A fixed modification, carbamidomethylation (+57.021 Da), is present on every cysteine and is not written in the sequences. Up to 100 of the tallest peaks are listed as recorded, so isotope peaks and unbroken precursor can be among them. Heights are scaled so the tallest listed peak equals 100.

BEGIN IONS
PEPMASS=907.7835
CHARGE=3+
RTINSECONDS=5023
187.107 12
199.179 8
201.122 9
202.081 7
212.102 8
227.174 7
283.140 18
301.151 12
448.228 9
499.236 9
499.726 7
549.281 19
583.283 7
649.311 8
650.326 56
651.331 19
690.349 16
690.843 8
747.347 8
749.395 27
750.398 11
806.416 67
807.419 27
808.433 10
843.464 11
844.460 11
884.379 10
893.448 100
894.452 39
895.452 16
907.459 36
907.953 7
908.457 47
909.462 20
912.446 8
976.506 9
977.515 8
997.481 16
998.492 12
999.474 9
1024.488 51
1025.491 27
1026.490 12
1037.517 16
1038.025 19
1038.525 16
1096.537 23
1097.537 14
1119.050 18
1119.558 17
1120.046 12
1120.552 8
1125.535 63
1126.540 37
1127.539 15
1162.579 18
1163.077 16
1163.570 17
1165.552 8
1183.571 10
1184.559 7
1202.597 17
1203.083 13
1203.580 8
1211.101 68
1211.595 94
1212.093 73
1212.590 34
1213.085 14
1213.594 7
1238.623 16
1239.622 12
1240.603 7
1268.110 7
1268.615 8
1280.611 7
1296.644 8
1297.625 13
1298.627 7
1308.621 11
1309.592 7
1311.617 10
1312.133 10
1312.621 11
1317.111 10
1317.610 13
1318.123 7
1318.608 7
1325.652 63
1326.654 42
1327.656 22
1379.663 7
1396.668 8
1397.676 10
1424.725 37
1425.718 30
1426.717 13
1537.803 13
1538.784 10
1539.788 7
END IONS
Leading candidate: VSNPSYGDLNHLVSLTMSGVTTCLR
Certainty: secure
Close rivals: n/a
Modified residues: only the fixed ones
Elemental formula: C115H189N33O39S2
Theoretical neutral mass: 2720.3262 Da
Mass error: +0.9 ppm
Share of listed intensity explained: 74%
Bonds covered: 18 of 24
Source protein: Tubulin beta chain (100119733, A0A7M7GDN9)
Protein positions: 223-247
Taxon: Nasonia vitripennis
Order taken from the database: G7-H11, C23-R25
Fragment matches:
* 187.11 = b(2)
* 201.12 = SL internal
* 202.08 = SN internal
* 212.10 = NP internal
* 283.14 = b(3)-H2O
* 301.15 = b(3)
* 448.23 = y(3)
* 549.28 = y(4)
* 649.31 = b(12)^2
* 650.33 = y(5)
* 651.33 = y(5)+i
* 749.40 = y(6)
* 750.40 = y(6)+i
* 806.42 = y(7)
* 807.42 = y(7)+i
* 893.45 = y(8)
* 894.45 = y(8)+i
* 895.45 = y(8)+2i
* 1024.49 = y(9)
* 1025.49 = y(9)+i
* 1026.49 = y(9)+2i
* 1037.52 = y(19)^2
* 1038.03 = y(19)^2+i
* 1038.53 = y(19)^2+2i
* 1119.05 = y(20)^2
* 1119.56 = y(20)^2+i
* 1125.54 = y(10)
* 1126.54 = y(10)+i
* 1127.54 = y(10)+2i
* 1162.58 = y(21)^2
* 1163.08 = y(21)^2+i
* 1163.57 = y(21)^2+2i
* 1202.60 = y(22)-NH3^2
* 1211.10 = y(22)^2
* 1211.60 = y(22)^2+i
* 1212.09 = y(22)^2+2i
* 1212.59 = y(22)^2+3i
* 1238.62 = y(11)
* 1239.62 = y(11)+i
* 1268.11 = y(23)^2
* 1268.62 = y(23)^2+i
* 1297.63 = b(12)
* 1298.63 = b(12)+i
* 1308.62 = y(12)-NH3
* 1311.62 = y(24)^2
* 1325.65 = y(12)
* 1326.65 = y(12)+i
* 1327.66 = y(12)+2i
* 1379.66 = b(13)-NH3
* 1396.67 = b(13)
* 1397.68 = b(13)+i
* 1424.73 = y(13)
* 1425.72 = y(13)+i
* 1426.72 = y(13)+2i
* 1537.80 = y(14)

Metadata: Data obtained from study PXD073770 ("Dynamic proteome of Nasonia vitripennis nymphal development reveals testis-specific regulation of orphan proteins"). Species sampled: Nasonia vitripennis. Digested with trypsin. Note that the instrument was Q Exactive HF.